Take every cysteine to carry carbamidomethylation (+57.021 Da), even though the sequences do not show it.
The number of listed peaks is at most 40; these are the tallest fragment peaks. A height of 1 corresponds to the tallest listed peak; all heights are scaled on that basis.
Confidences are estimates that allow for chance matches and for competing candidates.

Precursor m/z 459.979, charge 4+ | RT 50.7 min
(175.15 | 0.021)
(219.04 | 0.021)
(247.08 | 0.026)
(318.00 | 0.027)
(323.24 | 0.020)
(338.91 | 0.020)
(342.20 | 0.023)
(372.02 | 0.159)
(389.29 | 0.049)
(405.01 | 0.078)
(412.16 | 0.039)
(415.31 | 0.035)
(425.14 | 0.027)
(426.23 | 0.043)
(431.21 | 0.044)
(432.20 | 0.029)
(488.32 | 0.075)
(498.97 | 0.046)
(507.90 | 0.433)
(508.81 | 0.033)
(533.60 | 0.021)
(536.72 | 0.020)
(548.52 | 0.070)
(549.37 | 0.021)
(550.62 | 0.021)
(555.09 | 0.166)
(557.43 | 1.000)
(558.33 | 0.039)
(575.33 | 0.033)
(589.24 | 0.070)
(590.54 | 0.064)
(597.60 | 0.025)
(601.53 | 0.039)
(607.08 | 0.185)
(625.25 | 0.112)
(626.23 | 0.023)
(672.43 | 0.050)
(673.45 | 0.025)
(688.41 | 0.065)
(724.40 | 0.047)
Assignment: SSTGEYVVMTTHFHLK, 90%
Modified residues: none
Calculated monoisotopic mass: 1835.8876 Da
Share of listed intensity explained: 66%
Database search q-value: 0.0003
Observed mass: 1835.887 Da
Order taken from the database: T3-E5, M9-K16
Annotation:
557.43,y9 2+
507.90,y8 2+
607.08,y10 2+
555.09,y14 3+
372.02,y9 3+
625.25,b6
688.41,y11 2+
724.40,b7
626.23,b6 iso1
175.15,b2

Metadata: Digestion enzyme: trypsin. Fragment masses are of low resolution, good to about 0.5 m/z.